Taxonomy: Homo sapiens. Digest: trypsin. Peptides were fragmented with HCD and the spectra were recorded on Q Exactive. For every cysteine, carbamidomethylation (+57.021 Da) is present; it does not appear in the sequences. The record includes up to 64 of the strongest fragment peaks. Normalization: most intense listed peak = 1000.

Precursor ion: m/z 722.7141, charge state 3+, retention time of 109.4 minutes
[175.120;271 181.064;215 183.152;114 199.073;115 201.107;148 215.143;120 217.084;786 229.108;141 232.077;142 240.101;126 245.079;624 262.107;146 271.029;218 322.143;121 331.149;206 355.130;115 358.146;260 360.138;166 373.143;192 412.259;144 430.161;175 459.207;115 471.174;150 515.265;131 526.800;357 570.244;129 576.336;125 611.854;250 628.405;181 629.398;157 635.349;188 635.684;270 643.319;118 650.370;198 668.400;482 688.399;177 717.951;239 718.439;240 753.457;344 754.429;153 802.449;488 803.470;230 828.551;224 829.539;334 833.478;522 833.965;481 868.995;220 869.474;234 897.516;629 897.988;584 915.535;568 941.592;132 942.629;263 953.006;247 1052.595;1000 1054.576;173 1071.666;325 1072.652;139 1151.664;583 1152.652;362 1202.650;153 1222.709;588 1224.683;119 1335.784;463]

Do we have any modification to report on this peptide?
No, none to report.

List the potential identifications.
DEQGACAVLAVHLNTLLGER
How sure: 99%

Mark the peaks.
175.120,y1
215.143,int(TL)
217.084,a2
232.077,int(AC)
245.079,b2
331.149,int(CAV)
355.130,b3-H2O
360.138,int(GACA)
373.143,b3
430.161,b4
526.800,y9++
576.336,y10++
611.854,y11++
668.400,y12++
688.399,y6
753.457,y14++
802.449,y7
897.516,y8-H2O
915.535,y8
953.006,y18-NH3++
1052.595,y9
1151.664,y10
1222.709,y11
1335.784,y12

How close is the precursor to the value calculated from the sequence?
The error is +14.1 ppm relative to the theoretical m/z of 722.7039.

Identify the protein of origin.
Macrophage-capping protein (CAPG, P40121), residues 72 to 91.

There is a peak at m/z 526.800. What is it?
It is y9++ at m/z 526.800: the last 9 residues (HLNTLLGER), charge 2+.

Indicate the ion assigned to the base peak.
m/z 1052.595 is y9: the last 9 residues (HLNTLLGER), charge 1+.